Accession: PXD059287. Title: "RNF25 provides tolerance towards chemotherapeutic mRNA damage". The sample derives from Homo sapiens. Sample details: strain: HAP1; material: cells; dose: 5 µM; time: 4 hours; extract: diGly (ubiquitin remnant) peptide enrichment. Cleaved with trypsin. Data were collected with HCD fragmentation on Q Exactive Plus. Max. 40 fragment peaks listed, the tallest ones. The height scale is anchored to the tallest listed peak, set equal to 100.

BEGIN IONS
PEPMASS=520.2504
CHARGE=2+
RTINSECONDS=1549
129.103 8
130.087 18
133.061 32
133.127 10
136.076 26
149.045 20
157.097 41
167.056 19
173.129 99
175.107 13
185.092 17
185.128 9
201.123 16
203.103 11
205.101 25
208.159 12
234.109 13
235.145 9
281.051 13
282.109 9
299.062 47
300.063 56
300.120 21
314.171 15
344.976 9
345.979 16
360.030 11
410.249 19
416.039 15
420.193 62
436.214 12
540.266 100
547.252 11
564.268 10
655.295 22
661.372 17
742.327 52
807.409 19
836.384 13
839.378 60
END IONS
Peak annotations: 807.41: y6; 129.10: y1-H2O; 130.09: y1-NH3; 205.10: a2
Peptide matches:
  TMEQQFQK: tentative, 60%
Precursor neutral mass: 1038.486 Da